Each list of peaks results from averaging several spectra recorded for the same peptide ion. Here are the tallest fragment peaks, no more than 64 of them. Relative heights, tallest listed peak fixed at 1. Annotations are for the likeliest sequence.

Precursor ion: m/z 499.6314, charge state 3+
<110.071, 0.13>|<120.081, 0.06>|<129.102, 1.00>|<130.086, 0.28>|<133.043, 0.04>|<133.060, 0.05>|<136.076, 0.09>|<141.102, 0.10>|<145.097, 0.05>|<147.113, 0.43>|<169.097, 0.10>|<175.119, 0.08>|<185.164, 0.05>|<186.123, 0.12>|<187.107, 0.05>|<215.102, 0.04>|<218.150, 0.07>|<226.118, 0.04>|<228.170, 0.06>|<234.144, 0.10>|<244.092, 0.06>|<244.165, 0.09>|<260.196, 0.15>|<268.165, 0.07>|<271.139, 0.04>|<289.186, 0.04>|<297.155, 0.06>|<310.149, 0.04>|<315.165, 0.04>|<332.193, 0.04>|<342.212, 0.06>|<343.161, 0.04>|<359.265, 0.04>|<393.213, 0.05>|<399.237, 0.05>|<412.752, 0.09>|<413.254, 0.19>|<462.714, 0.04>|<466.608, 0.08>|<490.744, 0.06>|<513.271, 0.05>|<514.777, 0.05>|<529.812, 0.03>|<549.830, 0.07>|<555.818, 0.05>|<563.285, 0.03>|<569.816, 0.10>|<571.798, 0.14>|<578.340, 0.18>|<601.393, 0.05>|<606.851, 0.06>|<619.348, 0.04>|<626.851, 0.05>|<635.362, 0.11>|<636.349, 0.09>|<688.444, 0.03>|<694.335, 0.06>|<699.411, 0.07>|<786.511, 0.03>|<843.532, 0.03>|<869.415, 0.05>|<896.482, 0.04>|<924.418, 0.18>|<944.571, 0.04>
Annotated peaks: 147.113 y1, 260.196 y2, 359.265 y3, 601.393 y5, 786.511 y6, 843.532 y7, 944.571 y8, 529.812 y9++, 578.340 y10++, 635.362 y11++, 699.411 y12++, 466.608 y12+++, 228.170 b2, 342.212 b3, 896.482 b8, 513.271 b9++, 569.816 b10++, 619.348 b11++, 129.102 y1-H2O, 130.086 y1-NH3, 626.851 y11-NH3++, 636.349 b6-H2O
Matches:
1) VKNPNTGK[Carbamidomethyl]EIVIK, probability 95%
Modified residues: carbamidomethylation on K8
Monoisotopic mass: 1495.8722 Da
Protein match: Isocitrate dehydrogenase [NADP] (icd, P08200)
Position in protein: 266-278
Organism: Escherichia coli

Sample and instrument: The sample is from Escherichia coli. The spectra were recorded with HCD fragmentation.